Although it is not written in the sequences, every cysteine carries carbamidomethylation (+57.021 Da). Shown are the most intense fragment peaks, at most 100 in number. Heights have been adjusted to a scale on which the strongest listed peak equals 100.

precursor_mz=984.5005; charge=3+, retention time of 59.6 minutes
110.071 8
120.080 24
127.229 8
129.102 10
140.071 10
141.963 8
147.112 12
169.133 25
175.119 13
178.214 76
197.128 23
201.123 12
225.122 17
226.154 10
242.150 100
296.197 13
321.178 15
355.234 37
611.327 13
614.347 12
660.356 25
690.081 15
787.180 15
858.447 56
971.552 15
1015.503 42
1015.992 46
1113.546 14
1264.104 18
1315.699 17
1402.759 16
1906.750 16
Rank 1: IQLAFTTFPWMFSCHLLPTPELSSK - 90%
Modified residues: only the fixed ones | Chemical formula: C139H207N31O36S2 | Calculated monoisotopic mass: 2950.4761 Da | Precursor error: +1.2 ppm | Matched intensity: 59% | Cleavages seen: 9 of 24 | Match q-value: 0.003 | Stretches of unproven order: I1-Q2, A4-F8, P9-C14, H15-L16, P18-T19, P20-L22
Fragment matches: immonium H 110.071; immonium F 120.080; y1-H2O 129.102; y1 147.112; int LS 201.123; b2-NH3 225.122; b2 242.150; y3 321.178; b3 355.234; y11++ 611.327; y6 660.356; y8 858.447; y9 971.552; y17++ 1015.503; y17++ iso1 1015.992

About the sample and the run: Fragment spectra were generated by HCD and measured on Orbitrap Fusion ETD. Material: synthetic peptides.